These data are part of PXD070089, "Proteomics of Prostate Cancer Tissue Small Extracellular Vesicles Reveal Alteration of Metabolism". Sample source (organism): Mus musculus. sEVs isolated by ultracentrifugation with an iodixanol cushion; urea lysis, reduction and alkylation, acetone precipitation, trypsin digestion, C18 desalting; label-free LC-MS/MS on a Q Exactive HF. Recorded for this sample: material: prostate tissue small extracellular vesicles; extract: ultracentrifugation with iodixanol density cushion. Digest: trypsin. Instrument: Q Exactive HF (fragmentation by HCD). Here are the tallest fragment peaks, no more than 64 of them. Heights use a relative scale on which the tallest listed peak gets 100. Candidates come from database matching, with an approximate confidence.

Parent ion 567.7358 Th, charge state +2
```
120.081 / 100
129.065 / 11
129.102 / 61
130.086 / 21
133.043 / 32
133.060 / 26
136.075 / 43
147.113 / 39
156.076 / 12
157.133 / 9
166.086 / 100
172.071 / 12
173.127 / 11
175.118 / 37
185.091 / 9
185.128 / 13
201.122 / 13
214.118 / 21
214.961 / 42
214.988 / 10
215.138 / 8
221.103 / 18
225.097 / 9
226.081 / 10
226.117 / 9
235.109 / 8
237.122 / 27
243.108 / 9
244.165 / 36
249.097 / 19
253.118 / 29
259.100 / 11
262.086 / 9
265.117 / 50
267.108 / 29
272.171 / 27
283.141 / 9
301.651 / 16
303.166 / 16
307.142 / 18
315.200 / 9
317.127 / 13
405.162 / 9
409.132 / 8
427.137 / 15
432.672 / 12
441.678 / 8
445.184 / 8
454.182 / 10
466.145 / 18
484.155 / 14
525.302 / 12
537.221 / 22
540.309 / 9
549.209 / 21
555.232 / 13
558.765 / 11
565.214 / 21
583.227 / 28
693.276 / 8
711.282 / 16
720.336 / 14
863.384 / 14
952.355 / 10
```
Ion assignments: {"120.081": "F immonium", "166.086": "y1+", "133.043": "C(cam) immonium", "253.118": "y2+", "267.108": "b2+", "583.227": "b5+", "565.214": "b5-H2O+", "249.097": "b2-H2O+", "466.145": "b4-H2O+", "711.282": "b6+", "427.137": "b3+", "484.155": "b4+", "555.232": "a5+", "317.127": "internal C(+57.02)GV", "432.672": "b8-H2O++", "952.355": "b9-NH3+", "454.182": "internal HC(+57.02)GV", "409.132": "b3-H2O+", "445.184": "internal C(+57.02)GVQ", "235.109": "y2-H2O+", "693.276": "b6-H2O+", "441.678": "b8++"}
Peptide candidates:
* EHC(+57.02)GVQNGSF [99%]
Elemental formula: C46H67N15O17S
Theoretical neutral mass: 1133.4560 Da
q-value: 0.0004
Measured neutral mass: 1133.457 Da
Specificity: one end was not made by the enzyme